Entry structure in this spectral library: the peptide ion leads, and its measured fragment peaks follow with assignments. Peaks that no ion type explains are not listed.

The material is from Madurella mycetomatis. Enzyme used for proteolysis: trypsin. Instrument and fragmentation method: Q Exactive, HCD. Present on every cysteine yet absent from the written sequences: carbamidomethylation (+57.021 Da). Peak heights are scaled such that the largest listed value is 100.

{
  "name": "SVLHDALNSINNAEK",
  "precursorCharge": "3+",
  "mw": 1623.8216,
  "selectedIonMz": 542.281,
  "data": [[147.113, 20, "y1+"], [159.113, 56, "a2+"], [185.128, 13, "int(AL)"], [187.108, 14, "b2+"], [229.093, 38, "int(NN)"], [251.149, 26, "int(LH)"], [253.093, 39, "int(HD)"], [258.145, 29, "y2-H2O+"], [276.156, 21, "y2+"], [300.130, 33, "int(NNA)"], [324.130, 24, "int(HDA)"], [347.192, 31, "y3+"], [366.177, 35, "int(LHD)"], [444.208, 12, "y4-NH3+"], [461.234, 26, "y4+"], [552.279, 57, "b5+"], [558.253, 24, "y5-NH3+"], [575.278, 100, "y5+"], [595.318, 19, "a6+"], [605.305, 16, "b6-H2O+"], [623.314, 82, "b6+"], [688.363, 25, "y6+"], [736.400, 31, "b7+"], [775.399, 25, "y7+"], [850.440, 11, "b8+"], [937.481, 11, "b9+"]]
}
Probability correct: 99%